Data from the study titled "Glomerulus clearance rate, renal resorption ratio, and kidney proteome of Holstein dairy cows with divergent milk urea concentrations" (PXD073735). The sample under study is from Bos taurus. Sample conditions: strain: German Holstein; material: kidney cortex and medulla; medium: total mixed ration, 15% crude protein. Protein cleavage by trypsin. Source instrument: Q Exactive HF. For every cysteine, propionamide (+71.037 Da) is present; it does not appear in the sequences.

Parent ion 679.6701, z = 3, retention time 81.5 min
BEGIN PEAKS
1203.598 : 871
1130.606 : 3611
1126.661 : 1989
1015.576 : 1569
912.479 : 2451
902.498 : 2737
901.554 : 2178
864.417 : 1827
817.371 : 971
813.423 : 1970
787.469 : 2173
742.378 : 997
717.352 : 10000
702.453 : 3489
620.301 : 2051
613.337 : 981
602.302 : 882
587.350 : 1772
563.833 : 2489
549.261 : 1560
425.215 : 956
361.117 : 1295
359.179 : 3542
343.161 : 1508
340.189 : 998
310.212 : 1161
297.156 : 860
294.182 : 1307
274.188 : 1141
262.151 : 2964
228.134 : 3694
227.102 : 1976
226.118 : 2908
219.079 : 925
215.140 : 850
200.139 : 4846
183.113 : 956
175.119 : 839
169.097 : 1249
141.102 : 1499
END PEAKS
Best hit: MDNNRYLDLDSIIAEVR
Chance of being right: 99%
Modifications: none | Chemical formula: C86H141N25O30S | Explained intensity: 22% | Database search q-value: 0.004 | Species: Bos taurus | Neutral mass: 2035.988 Da | Cleavage: one end was not made by the enzyme
Assigned peaks:
  175.119 y1
  219.079 a2
  274.188 y2
  294.182 y5(2+)
  361.117 b3
  587.350 y5
  613.337 y11-H2O(2+)
  787.469 y7
  902.498 y8
  1015.576 y9
  1130.606 y10